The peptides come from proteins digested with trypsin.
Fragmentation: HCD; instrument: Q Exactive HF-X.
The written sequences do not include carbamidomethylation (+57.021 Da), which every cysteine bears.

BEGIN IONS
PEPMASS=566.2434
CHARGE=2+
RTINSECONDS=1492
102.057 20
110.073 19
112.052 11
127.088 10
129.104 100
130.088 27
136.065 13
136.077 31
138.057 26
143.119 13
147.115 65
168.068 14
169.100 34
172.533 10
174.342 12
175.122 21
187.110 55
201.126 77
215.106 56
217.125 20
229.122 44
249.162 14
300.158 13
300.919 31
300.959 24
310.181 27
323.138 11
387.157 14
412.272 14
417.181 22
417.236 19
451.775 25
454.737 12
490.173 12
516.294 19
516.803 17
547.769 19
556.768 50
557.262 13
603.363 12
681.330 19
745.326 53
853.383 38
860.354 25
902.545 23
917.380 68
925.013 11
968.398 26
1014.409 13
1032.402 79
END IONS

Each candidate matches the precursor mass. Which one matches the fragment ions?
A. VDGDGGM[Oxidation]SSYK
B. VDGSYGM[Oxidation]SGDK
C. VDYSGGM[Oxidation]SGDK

Candidate A: VDGDGGM[Oxidation]SSYK. Matches among the b and y ions: 8 for A, 6 for B and 4 for C.

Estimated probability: 99%
Fragment ions: 129.104 y1-18, 130.088 y1-17, 136.077 immonium Y, 147.115 y1, 187.110 a2, 215.106 b2, 310.181 y2, 387.157 b4, 681.330 y7-64, 745.326 y7, 853.383 y9-64, 860.354 y8, 917.380 y9, 1014.409 y10-18, 1032.402 y10